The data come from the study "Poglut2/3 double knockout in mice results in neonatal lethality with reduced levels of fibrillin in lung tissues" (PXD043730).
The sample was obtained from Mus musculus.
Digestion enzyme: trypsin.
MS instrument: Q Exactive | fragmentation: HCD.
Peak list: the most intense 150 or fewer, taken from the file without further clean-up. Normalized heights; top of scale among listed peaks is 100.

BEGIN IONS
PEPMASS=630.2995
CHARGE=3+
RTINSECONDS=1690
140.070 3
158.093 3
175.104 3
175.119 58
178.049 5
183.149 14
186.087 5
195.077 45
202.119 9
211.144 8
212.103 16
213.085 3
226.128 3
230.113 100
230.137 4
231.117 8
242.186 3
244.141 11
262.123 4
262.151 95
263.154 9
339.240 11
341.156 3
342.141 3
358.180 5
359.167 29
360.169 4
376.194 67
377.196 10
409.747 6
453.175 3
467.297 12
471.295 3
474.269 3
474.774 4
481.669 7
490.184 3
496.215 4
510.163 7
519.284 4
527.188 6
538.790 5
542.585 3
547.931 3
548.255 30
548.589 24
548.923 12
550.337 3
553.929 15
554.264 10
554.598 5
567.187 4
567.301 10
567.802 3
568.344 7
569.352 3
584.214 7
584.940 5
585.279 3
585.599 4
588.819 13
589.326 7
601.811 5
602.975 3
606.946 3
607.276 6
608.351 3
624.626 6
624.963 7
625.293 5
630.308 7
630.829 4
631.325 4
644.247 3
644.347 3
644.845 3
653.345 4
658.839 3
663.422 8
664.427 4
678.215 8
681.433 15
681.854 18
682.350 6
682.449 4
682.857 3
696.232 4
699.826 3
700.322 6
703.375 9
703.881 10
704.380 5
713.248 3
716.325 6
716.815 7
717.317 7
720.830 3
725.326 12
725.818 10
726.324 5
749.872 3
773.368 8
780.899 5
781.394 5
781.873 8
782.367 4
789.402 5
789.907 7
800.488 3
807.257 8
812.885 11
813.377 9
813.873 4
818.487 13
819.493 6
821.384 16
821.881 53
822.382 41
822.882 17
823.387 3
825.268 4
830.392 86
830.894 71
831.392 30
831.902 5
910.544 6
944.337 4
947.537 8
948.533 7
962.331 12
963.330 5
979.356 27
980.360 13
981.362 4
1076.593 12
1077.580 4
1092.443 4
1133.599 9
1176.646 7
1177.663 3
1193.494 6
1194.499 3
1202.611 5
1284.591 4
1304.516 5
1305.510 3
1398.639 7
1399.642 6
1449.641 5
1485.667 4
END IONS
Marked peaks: 158.093 (y1-NH3), 175.119 (y1), 183.149 (PL-CO internal), 202.119 (a2), 211.144 (PL internal), 212.103 (b2-H2O), 213.085 (b2-NH3), 230.113 (b2), 231.117 (b2 13C), 242.186 (LK internal), 244.141 (y2-H2O), 262.151 (y2), 263.154 (y2 13C), 339.240 (PLK internal), 358.180 (y3-H2O), 359.167 (y3-NH3), 360.169 (y3-NH3 13C), 376.194 (y3), 377.196 (y3 13C), 453.175 (HEEG internal), 467.297 (QPLK internal), 471.295 (LKQT internal), 481.669 (y8-NH3(2+)), 490.184 (y8(2+)), 510.163 (y4-NH3), 527.188 (y4), 550.337 (b5-H2O), 553.929 (y14(3+)), 554.264 (y14(3+) 13C), 554.598 (y14(3+) 13C2), 567.187 (y5-NH3), 568.344 (b5), 569.352 (b5 13C), 584.214 (y5), 588.819 (b10(2+)), 589.326 (b10(2+) 13C), 624.626 (p-NH3(3+)), 624.963 (p-NH3(3+) 13C), 625.293 (p-NH3(3+) 13C2), 644.347 (b11-H2O(2+)), 644.845 (b11-H2O(2+) 13C), 653.345 (b11(2+)), 681.433 (PLKQTI internal), 681.854 (b12(2+)), 682.350 (b12(2+) 13C), 682.857 (b12(2+) 13C2), 696.232 (y6-NH3), 713.248 (y6), 716.325 (y12-H2O(2+)), 716.815 (y12-NH3(2+)), 717.317 (y12-NH3(2+) 13C), 725.326 (y12(2+)), 781.873 (y13(2+)), 821.384 (y14-H2O(2+)), 821.881 (y14-NH3(2+)), 822.382 (y14-NH3(2+) 13C), 822.882 (y14-NH3(2+) 13C2), 823.387 (y14-NH3(2+) 13C3), 825.268 (y7-NH3), 830.392 (y14(2+)), 830.894 (y14(2+) 13C), 831.392 (y14(2+) 13C2), 831.902 (y14(2+) 13C3), 910.544 (b8), 962.331 (y8-NH3), 963.330 (y8-NH3 13C), 979.356 (y8), 980.360 (y8 13C), 981.362 (y8 13C2), 1092.443 (y9), 1176.646 (b10), 1193.494 (y10), 1194.499 (y10 13C), 1304.516 (y11-NH3), 1305.510 (y11-NH3 13C), 1449.641 (y12)
Possible sequences:
#1 TQPLKQTIHEEGC[Trioxidation]NSR: probable
Modified residues: trioxidation on C13
Theoretical neutral mass: 1887.8745 Da
Precursor error: +1.2 ppm
Bond coverage: 13 of 15
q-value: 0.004
From protein: Gremlin-1 (Grem1, O70326)
Species: Mus musculus
Neutral mass: 1887.877 Da
Residues whose order the peaks leave open: T1-Q2, H9-E10